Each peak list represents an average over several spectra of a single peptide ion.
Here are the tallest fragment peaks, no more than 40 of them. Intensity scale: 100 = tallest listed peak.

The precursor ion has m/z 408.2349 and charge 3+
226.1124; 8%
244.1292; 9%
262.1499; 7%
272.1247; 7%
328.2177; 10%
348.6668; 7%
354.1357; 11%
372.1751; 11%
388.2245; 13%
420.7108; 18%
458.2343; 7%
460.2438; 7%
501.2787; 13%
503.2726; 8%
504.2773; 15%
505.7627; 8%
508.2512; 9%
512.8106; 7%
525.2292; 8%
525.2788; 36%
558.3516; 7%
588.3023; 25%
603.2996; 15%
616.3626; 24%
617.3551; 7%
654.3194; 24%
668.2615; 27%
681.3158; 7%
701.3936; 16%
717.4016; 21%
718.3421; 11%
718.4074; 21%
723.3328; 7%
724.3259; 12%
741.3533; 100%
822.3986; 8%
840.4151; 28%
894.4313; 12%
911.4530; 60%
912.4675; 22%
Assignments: 388.2245 [y3 +VNR], 525.2788 [y4 +H], 654.3194 [y5 +E], 741.3533 [y6 +S], 840.4151 [y7 +V], 420.7108 [y7^2], 911.4530 [y8 +A], 505.7627 [y9^2 +V], 508.2512 [y4-NH3], 723.3328 [y6-H2O], 724.3259 [y6-NH3], 822.3986 [y7-H2O], 894.4313 [y8-NH3], 354.1357 [int. SEH], 912.4675 [y8+i]
Candidate: VLVAVSEHVNR [very high]
Elemental formula: C53H91N17O16; Calculated monoisotopic mass: 1221.6830 Da; Explained intensity: 55%

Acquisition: The sample is from Zea mays. Ions fragmented via CID.